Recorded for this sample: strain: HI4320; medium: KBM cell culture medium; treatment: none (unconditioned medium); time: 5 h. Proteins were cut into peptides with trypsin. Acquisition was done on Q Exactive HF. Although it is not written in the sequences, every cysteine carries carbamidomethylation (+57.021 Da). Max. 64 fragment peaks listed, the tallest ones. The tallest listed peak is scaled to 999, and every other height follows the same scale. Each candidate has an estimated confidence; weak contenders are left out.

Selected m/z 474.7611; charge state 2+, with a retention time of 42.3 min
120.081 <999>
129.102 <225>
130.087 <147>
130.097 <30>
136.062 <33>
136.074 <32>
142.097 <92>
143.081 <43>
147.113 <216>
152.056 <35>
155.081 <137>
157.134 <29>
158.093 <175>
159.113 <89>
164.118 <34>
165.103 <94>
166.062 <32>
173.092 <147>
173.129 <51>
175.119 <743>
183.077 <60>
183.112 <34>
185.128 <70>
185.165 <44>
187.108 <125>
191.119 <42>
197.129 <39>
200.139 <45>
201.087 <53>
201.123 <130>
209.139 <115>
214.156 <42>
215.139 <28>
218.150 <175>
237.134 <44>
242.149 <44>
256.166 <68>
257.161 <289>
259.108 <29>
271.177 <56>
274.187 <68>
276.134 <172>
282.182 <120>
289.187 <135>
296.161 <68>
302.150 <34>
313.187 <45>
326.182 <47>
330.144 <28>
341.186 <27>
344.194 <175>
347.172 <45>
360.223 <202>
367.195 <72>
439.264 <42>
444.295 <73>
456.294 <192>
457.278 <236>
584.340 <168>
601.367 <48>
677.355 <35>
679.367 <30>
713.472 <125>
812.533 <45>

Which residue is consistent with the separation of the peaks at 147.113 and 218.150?
The difference is 71.037, which corresponds to alanine (A), residue mass 71.037.

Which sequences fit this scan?
EAFQLAAAK, probability 99%

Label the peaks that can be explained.
Imm-F at 120.081; y1-H2O at 129.102; y1-NH3 at 130.087; y1 at 147.113; a2 at 173.092; b2-H2O at 183.077; y2-H2O at 200.139; b2 at 201.087; y2-NH3 at 201.123; y2 at 218.150; internal LAA at 256.166; y3-H2O at 271.177; y3 at 289.187; internal QLA at 313.187; b3-H2O at 330.144; internal AFQ at 347.172; y4 at 360.223; y6-NH3 at 584.340; y6 at 601.367

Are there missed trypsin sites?
It has none.

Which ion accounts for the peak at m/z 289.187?
m/z 289.187 is labelled y3, which refers to the last 3 residues (AAK), charge 1+.

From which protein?
Large ribosomal subunit protein uL16 (rplP, B4F1J1, Proteus mirabilis), residues 115 to 123.